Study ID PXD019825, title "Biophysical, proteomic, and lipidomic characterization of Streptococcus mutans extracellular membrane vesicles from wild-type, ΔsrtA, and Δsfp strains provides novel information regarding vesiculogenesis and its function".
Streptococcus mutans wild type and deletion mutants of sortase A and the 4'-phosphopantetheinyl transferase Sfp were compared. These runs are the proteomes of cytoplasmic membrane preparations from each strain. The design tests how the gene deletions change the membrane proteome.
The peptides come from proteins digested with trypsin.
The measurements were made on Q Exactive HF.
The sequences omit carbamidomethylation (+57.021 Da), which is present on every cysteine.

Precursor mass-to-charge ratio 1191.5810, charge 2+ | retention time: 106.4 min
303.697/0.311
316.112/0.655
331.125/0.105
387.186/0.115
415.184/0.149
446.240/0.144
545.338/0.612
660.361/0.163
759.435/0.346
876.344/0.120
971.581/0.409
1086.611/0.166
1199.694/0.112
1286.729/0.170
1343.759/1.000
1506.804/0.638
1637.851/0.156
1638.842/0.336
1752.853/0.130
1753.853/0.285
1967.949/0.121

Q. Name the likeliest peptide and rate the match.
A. AEDVSQDMYGSIDLVVDKIER, 0.99

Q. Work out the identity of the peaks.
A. b3+ 316.112; internal SQD 331.125; a4+ 387.186; b4+ 415.184; y4+ 545.338; y5+ 660.361; y6+ 759.435; b8+ 876.344; y8+ 971.581; y9+ 1086.611; y10+ 1199.694; y11+ 1286.729; y12+ 1343.759; y13+ 1506.804; y14+ 1637.851; y15+ 1752.853; y17+ 1967.949

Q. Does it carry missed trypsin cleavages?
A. 1, after K18.

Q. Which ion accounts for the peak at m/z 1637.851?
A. It is y14+ at m/z 1637.851: the last 14 residues (MYGSIDLVVDKIER), charge 1+.

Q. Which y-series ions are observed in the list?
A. y4, y5, y6, y8, y9, y10, y11, y12, y13, y14, y15 and y17.